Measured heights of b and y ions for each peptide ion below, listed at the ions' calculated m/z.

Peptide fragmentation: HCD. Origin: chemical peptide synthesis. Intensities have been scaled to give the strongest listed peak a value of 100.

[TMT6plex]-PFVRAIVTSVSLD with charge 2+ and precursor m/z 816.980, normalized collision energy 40
247.129 25 y2
506.829 25 b7^2
557.353 31 b8^2
573.360 14 b3
600.869 100 b9^2
650.403 24 b10^2
693.919 55 b11^2
729.461 10 b4
913.582 9 b6
1012.651 10 b7
1113.698 11 b8
1200.730 24 b9

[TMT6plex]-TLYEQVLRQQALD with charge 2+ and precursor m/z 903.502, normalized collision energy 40
247.129 6 y2
331.218 100 b1
444.302 57 b2
574.283 2 y5
607.365 44 b3
616.864 13 b8^2
680.893 7 b9^2
730.384 11 y6
736.408 54 b4
744.922 34 b10^2
780.441 21 b11^2
836.983 6 b12^2
843.468 14 y7
864.466 84 b5
942.537 9 y8
963.535 48 b6
1070.595 19 y9
1076.619 18 b7
1199.638 15 y10
1232.720 3 b8
1362.701 20 y11
1475.785 15 y12
1488.837 4 b10

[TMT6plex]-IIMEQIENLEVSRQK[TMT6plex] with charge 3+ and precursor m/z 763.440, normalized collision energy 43
330.721 3 y3^2
343.254 100 b1
374.237 4 y4^2
376.276 35 y1
423.772 18 y5^2
456.338 62 b2
488.293 4 y6^2
504.334 22 y2
544.835 4 y7^2
587.379 35 b3
601.856 11 y8^2
660.435 3 y3
666.378 3 y9^2
716.421 35 b4
722.920 4 y10^2
747.467 7 y4
786.949 4 y11^2
844.480 41 b5
846.536 8 y5
851.470 5 y12^2
916.991 7 y13^2
957.564 10 b6
973.533 7 y14^2
975.578 8 y6
1086.607 7 b7
1088.662 6 y7
1200.650 4 b8
1202.705 7 y8
1313.734 2 b9
1331.748 7 y9
1444.832 3 y10

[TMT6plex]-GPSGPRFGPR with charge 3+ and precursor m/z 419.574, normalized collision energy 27
175.119 35 y1
238.634 9 y4^2
272.172 9 y2
287.192 27 b1
329.193 39 y3
365.211 11 y6^2
391.230 48 b6^2
464.764 12 b7^2
471.276 34 b3
476.262 53 y4
485.764 14 y9^2
493.274 100 b8^2
528.298 70 b4
541.801 47 b9^2

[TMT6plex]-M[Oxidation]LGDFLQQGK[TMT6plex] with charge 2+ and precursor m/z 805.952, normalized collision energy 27
376.276 45 y1
377.206 91 b1
433.297 97 y2
490.290 40 b2
547.311 11 b3
561.356 60 y3
617.853 5 y9^2
662.338 100 b4
689.414 54 y4
802.498 32 y5
809.406 20 b5
922.491 18 b6
949.567 92 y6
1050.549 10 b7
1064.594 7 y7
1121.615 28 y8
1178.608 10 b8
1234.699 28 y9

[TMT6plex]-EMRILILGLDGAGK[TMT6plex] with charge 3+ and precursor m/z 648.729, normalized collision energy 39
323.681 19 b3^2
359.213 9 b1
376.276 16 y1
380.223 6 b4^2
433.297 50 y2
436.765 22 b5^2
493.307 25 b6^2
504.334 19 y3
549.849 22 b7^2
561.356 100 y4
578.360 41 b8^2
634.902 19 b9^2
676.383 47 y5
692.415 91 b10^2
720.926 12 b11^2
756.445 6 b12^2
789.467 6 y6
793.487 12 y13^2
846.488 25 y7
872.523 3 b5
959.572 9 y8
985.607 6 b6
1155.712 6 b8

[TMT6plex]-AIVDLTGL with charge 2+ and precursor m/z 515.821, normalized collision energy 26
132.102 20 y1
189.123 72 y2
290.171 24 y3
414.291 9 b2
513.360 17 b3
628.387 96 b4
741.471 100 b5
842.518 85 b6
899.540 34 b7

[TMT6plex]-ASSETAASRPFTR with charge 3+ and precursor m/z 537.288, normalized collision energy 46
175.119 100 y1
260.648 6 y4^2
276.167 11 y2
301.207 28 b1
382.214 6 y6^2
388.239 36 b2
423.235 13 y3
453.251 4 y8^2
475.271 58 b3
503.775 17 y9^2
520.288 90 y4
545.788 6 b9^2
568.296 4 y10^2
604.314 93 b4
611.812 7 y11^2
655.328 14 y12^2
705.362 52 b5
718.373 9 b12^2
776.399 21 b6
847.436 7 b7

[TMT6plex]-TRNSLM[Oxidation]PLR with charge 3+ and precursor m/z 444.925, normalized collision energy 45
175.119 100 y1
193.132 5 y3^2
244.163 22 b2^2
288.203 10 y2
301.185 10 b3^2
344.701 40 b4^2
385.256 40 y3
401.243 29 b5^2
474.760 1 b6^2
487.319 3 b2
532.291 1 y4
601.362 2 b3
688.394 6 b4
801.478 7 b5